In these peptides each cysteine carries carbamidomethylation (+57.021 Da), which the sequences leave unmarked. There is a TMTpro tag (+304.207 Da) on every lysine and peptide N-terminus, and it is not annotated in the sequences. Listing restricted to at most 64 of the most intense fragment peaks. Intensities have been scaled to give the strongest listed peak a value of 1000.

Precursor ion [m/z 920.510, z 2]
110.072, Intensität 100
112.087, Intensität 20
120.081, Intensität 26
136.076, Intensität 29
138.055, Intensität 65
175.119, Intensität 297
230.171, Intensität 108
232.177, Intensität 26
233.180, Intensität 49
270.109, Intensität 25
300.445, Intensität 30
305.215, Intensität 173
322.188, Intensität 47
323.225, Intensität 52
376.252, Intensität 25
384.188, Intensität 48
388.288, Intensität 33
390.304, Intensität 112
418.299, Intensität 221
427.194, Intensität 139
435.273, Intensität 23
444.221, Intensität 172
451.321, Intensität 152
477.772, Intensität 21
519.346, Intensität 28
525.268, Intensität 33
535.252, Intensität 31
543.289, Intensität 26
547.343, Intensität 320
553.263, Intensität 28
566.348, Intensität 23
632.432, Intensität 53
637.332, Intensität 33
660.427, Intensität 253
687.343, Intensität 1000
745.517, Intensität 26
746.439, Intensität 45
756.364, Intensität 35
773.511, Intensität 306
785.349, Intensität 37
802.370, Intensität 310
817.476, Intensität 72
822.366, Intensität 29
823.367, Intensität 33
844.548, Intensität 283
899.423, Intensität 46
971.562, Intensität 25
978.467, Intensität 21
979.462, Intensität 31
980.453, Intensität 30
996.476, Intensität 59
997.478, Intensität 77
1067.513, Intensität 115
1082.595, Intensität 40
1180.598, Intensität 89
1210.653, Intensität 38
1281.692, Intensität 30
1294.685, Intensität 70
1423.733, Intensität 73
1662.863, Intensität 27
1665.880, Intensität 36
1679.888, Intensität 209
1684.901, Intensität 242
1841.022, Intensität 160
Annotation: y1 +R 175.12 | y4 +PGD 444.22 | y5 +V 543.29 | y7 +GS 687.34 | y8 +N(deam) 802.37 | y9 +P 899.42 | y10 +P 996.48 | y11 +A 1067.51 | y12 +L 1180.60 | b1 +I 418.30 | b2 +E 547.34 | b3 +I 660.43 | b4 +L 773.51 | b5 +A 844.55 | y4-NH3 427.19 | y8-NH3 785.35 | y10-H2O 978.47 | a1 390.30 | a2 519.35 | a3 632.43 | a4 745.52 | internal PN(deam)G 270.11 | internal PPN(deam)GSV 553.26 | R-NH3 immonium 112.09 | tag ion 305.22
Interpretation: IEILAPPN(deam)GSVPGDR
Est. probability: 99%
Modified residues: deamidation on N8
Elemental formula: C75[13C]7H135N19[15N]2O26
Monoisotopic mass: 1839.0063 Da
Matched intensity: 65%
Bonds covered: 11 of 14
Source protein: Aminoacyl tRNA synthase complex-interacting multifunctional protein 1 (AIMP1, Q12904)
Location: 236-250

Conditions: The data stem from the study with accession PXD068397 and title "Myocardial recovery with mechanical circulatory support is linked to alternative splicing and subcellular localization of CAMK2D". The sample derives from Homo sapiens. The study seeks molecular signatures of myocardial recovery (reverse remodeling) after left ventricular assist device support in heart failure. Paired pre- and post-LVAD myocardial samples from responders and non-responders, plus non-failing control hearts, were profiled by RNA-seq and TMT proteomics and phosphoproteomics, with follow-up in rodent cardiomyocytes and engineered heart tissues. Protease for the digest: trypsin. The instrument in this experiment was Q Exactive HF-X. Multiply charged fragments may be listed at their singly charged m/z, since the data were charge-deconvoluted.